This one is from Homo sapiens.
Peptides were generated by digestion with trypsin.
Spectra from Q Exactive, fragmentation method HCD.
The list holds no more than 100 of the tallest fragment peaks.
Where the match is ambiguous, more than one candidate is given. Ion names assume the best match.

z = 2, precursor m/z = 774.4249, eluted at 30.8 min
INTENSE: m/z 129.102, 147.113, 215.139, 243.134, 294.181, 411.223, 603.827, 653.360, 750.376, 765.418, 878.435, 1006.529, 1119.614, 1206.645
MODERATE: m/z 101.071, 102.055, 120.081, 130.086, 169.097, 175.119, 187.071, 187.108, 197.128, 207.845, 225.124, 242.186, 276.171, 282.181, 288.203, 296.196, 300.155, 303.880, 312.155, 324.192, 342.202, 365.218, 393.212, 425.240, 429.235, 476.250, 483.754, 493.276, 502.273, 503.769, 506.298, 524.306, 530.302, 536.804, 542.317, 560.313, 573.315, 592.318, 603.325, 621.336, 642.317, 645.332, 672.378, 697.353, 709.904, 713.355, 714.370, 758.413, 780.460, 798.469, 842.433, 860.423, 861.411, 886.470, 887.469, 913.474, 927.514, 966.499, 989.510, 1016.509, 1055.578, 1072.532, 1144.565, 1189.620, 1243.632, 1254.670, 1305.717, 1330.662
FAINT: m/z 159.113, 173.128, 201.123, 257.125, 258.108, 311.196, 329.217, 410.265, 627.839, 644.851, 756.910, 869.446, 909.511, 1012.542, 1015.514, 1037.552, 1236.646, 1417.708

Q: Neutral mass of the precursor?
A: Neutral mass: 1546.835 Da; formula: (m/z − 1.00728) × 2.

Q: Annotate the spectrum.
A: imm(Q) 101.071 | a1 102.055 | imm(F) 120.081 | y1-18 129.102 | y1-17 130.086 | y1 147.113 | internal VS-28 159.113 | internal VS-18 169.097 | internal SL-28 173.128 | internal VS 187.108 | internal SL 201.123 | a2 215.139 | b2-18 225.124 | internal LK 242.186 | b2 243.134 | internal QQ 257.125 | internal QE 258.108 | y2-18 276.171 | y2 294.181 | b3-18 324.192 | internal SLK 329.217 | b3 342.202 | y3 365.218 | b4-18 411.223 | b4 429.235 | y4-17 476.250 | y4 493.276 | y8^2 503.769 | b5-18 524.306 | b5 542.317 | y9^2 560.313 | b10^2 592.318 | y10^2 603.827 | y5 621.336 | b11^2 627.839 | y11-17^2 644.851 | y11^2 653.360 | y12^2 709.904 | y6 750.376 | precursor-18^2 765.418 | b7-18 780.460 | b7 798.469 | y7-18 860.423 | y7-17 861.411 | y7 878.435 | b8-18 909.511 | b8 927.514 | y8-17 989.510 | y8 1006.529 | b9 1055.578 | y9 1119.614 | y10-17 1189.620 | y10 1206.645 | b11-18 1236.646 | b11 1254.670 | y11 1305.717

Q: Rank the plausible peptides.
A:
  ELVSLKQEQQAFK 0.99

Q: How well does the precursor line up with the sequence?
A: Theoretical m/z = 774.4250, thus error = -0.2 ppm.

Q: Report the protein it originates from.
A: Cytoskeleton-associated protein 4 (CKAP4, Q07065), residues 327 to 339.